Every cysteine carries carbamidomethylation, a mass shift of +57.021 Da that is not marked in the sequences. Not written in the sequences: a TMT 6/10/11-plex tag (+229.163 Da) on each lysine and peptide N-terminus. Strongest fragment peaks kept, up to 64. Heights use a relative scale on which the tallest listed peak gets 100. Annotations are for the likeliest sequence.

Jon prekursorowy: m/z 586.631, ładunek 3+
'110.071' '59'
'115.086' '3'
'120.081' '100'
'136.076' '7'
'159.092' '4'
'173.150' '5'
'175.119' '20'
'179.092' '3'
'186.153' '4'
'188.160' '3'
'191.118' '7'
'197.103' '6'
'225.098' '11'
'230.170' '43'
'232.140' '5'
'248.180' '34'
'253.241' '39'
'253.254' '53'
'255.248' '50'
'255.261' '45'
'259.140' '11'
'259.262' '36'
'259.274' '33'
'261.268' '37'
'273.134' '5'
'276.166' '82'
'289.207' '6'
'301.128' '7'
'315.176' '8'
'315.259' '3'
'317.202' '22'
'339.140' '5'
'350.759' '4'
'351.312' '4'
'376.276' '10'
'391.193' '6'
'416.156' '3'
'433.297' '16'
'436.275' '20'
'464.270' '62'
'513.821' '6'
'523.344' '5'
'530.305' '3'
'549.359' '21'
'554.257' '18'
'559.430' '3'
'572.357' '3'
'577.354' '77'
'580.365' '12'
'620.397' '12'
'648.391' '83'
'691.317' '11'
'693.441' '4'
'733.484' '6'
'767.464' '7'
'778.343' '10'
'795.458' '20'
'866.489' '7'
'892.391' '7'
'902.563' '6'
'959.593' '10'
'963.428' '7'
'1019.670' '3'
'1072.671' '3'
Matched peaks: y_1 +R = 175.119, y_2 +T = 276.166, y_3 +D = 391.193, y_4 +Y = 554.257, y_5 +H = 691.317, y_6 +S = 778.343, y_7 +N = 892.391, y_8 +A = 963.428, b_1 +S = 317.202, b_2 +F = 464.270, b_3 +L = 577.354, b_4 +A = 648.391, b_5 +F = 795.458, b_6 +A = 866.489, y_2-NH3 = 259.140, a_1 = 289.207, a_2 = 436.275, a_3 = 549.359, a_4 = 620.397, a_5 = 767.464, internal-SH-CO = 197.103, internal-SH = 225.098, internal-HY-CO = 273.134, internal-HY = 301.128, internal-NSH = 339.140, internal-HYD = 416.156, Imm-H = 110.071, Imm-F = 120.081, Imm-Y = 136.076, cleaved tag = 230.170
Sequences that fit: {"SFLAFANSHYDTR": "99%"}
Molecular formula: C77[13C]4H117N20[15N]O23
Theoretical neutral mass: 1756.8736 Da

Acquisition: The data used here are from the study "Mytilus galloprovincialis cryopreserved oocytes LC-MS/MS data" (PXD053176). Sample: Mytilus galloprovincialis. Cleaved with trypsin. Recorded on LTQ Orbitrap Elite.